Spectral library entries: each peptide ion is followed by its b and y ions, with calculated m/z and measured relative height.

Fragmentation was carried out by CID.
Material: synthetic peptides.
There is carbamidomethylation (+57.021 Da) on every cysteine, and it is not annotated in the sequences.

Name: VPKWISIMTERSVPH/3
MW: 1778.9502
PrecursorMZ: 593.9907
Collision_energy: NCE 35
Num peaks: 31
197.1284 2 b2+
253.1295 17 y2+
298.1692 4 y5++
312.6970 2 b5++
325.2234 5 b3+
352.1979 1 y3+
356.2130 1 b6++
362.6905 1 y6++
413.2143 5 y7++
439.2299 4 y4+
478.2753 4 b8++
511.3027 13 b4+
528.7991 100 b9++
535.2766 8 y9++
578.7926 29 y10++
624.3868 7 b5+
635.3347 27 y11++
671.3710 5 b11++
711.4188 4 b6+
714.8870 12 b12++
724.3737 5 y6+
728.3743 63 y12++
764.4213 45 b13++
792.4218 37 y13++
812.9476 17 b14++
824.5029 6 b7+
825.4213 6 y7+
840.9481 12 y14++
955.5434 1 b8+
956.4619 2 y8+
1156.5779 2 y10+

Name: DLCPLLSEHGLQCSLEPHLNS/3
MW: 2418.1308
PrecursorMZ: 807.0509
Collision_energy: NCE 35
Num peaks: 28
389.1489 10 b3+
470.2358 1 y4+
528.7426 1 y9++
567.2885 12 y5+
592.7719 1 y10++
599.2858 1 b5+
618.3081 1 b11++
677.8246 1 y12++
682.3373 4 b12++
696.3311 9 y6+
712.3698 5 b6+
746.3541 3 y13++
762.3527 4 b13++
854.3914 14 y15++
862.4108 8 b15++
896.4472 3 y8+
910.9334 3 y16++
926.9320 13 b16++
928.4445 6 b8+
967.4755 2 y17++
975.4584 2 b17++
1016.0018 100 y18++
1043.9879 2 b18++
1056.4779 4 y9+
1096.0172 20 y19++
1100.5299 2 b19++
1157.5514 1 b20++
1235.6089 2 b11+

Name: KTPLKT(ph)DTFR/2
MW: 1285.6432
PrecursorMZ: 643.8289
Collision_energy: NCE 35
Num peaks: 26
230.1499 9 b2+
284.6945 1 b5++
322.1874 9 y2+
327.2027 2 b3+
360.1416 4 y5++
375.2015 10 b6++
423.2350 28 y3+
424.1891 7 y6++
432.7150 5 b7++
440.2867 8 b4+
480.7311 14 y7++
483.2388 2 b8++
529.2575 100 y8++
538.2620 23 y4+
556.7730 8 b9++
568.3817 21 b5+
579.7814 73 y9++
719.2760 12 y5+
749.3957 8 b6+
847.3710 5 y6+
864.4227 11 b7+
960.4550 9 y7+
965.4703 1 b8+
1057.5078 43 y8+
1112.5387 4 b9+
1158.5554 3 y9+

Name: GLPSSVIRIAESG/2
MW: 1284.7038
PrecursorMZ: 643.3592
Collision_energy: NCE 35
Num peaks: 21
292.1139 4 y3+
363.1510 1 y4+
442.2296 1 b5+
476.2351 3 y5+
497.8058 3 b10++
541.2980 5 b6+
558.3064 100 y11++
562.3271 12 b11++
605.8431 15 b12++
614.8484 7 y12++
632.3362 5 y6+
654.3821 2 b7+
745.4203 10 y7+
810.4832 5 b8+
844.4887 3 y8+
923.5673 6 b9+
931.5208 3 y9+
994.6044 18 b10+
1018.5527 1 y10+
1115.6055 2 y11+
1123.6470 4 b11+